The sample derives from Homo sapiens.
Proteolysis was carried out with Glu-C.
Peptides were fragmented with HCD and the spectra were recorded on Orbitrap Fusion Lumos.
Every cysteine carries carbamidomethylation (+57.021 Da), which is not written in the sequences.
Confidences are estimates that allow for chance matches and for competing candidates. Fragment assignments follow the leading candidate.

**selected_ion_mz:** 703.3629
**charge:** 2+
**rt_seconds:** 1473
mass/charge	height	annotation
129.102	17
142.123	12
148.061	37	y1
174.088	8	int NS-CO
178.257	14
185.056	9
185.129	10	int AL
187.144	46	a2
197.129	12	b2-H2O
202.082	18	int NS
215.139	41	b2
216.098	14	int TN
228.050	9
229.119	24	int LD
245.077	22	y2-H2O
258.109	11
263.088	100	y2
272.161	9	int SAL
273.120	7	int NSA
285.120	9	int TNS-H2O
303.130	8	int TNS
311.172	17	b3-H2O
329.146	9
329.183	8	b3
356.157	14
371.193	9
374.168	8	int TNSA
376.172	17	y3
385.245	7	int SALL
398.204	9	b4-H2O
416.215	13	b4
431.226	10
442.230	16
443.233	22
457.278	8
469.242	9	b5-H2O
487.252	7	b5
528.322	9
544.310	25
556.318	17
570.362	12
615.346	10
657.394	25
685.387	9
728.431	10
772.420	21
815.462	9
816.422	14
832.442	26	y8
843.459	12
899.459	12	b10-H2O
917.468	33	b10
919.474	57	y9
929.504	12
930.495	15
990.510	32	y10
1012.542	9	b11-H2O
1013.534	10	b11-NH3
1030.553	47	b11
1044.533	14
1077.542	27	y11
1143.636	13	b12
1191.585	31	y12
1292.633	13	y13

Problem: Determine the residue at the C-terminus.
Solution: It is glutamate (E).

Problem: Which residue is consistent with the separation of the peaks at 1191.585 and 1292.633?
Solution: Here the gap is 101.048, a match for threonine (T) with its residue mass of 101.048.

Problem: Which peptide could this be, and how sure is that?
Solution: ITNSASGKSALLDE
Conf.: almost certain

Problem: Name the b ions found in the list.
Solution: b2, b3, b4, b5, b10, b11 and b12.

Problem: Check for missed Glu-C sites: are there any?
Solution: There are none.

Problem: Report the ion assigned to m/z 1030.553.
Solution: m/z 1030.553 corresponds to b11, i.e. the first 11 residues (ITNSASGKSAL), charge 1+.

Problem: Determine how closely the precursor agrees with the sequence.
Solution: The calculated value is m/z 703.3621, and the resulting error is +1.1 ppm.